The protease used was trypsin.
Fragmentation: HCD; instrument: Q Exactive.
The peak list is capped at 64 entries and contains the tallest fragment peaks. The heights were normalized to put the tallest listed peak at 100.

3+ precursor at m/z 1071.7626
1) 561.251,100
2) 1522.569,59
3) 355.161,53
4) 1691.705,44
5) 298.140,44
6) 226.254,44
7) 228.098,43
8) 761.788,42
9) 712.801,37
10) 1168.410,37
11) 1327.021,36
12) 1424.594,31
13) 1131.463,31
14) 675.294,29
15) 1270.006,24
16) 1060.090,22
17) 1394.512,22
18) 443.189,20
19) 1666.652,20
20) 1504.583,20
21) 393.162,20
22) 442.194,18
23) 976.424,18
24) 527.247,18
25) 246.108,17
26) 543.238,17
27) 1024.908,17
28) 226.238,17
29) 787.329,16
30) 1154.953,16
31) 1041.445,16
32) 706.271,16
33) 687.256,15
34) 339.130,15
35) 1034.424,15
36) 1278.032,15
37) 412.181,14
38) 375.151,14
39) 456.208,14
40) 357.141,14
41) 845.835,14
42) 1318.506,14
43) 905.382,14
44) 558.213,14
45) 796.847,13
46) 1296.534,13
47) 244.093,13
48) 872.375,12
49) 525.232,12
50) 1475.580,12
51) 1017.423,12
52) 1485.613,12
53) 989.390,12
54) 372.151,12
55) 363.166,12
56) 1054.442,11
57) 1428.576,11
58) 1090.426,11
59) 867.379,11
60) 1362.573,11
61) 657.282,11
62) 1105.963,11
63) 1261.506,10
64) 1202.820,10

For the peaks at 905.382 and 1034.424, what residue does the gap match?
The spacing comes out at 129.042. That corresponds to glutamate (E), residue mass 129.043.

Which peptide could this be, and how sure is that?
GGEQADEGKS[Phospho]EPEQPASAEAMETENPAEGST (confidence 99%)

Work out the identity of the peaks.
mz,ion
244.09,b3
246.11,y3-H2O
298.14,internal-PAE
355.16,internal-PEQ
372.15,b4
375.15,y4-H2O
393.16,y4
412.18,internal-ENPA
442.19,internal-TENP
443.19,b5
456.21,internal-PASAE
527.25,internal-PASAEA
543.24,y6-H2O
558.21,b6
561.25,y6
657.28,y7-H2O
675.29,y7
687.26,b7
712.80,b14-H3PO4^2+
761.79,b14^2+
796.85,b16-H3PO4^2+
845.84,b16^2+
872.38,b9
905.38,y9
989.39,b19^2+
1024.91,b20^2+
1034.42,y10
1041.45,b21-H3PO4^2+
1090.43,b21^2+
1105.96,b22-H3PO4^2+
1154.95,b22^2+
1168.41,b11
1270.01,b24^2+
1278.03,b25-H3PO4^2+
1296.53,b13-H3PO4
1318.51,b25-NH3^2+
1327.02,b25^2+
1394.51,b13
1424.59,b14-H3PO4
1475.58,b28^2+
1522.57,b14
1691.71,y17

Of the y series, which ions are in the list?
y4, y6, y7, y9, y10 and y17.

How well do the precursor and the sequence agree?
From the calculated m/z, 1071.7610, an error of +1.5 ppm follows.

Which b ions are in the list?
b3, b4, b5, b6, b7, b9, b11, b13, b14, b16, b19, b20, b21, b22, b24, b25 and b28.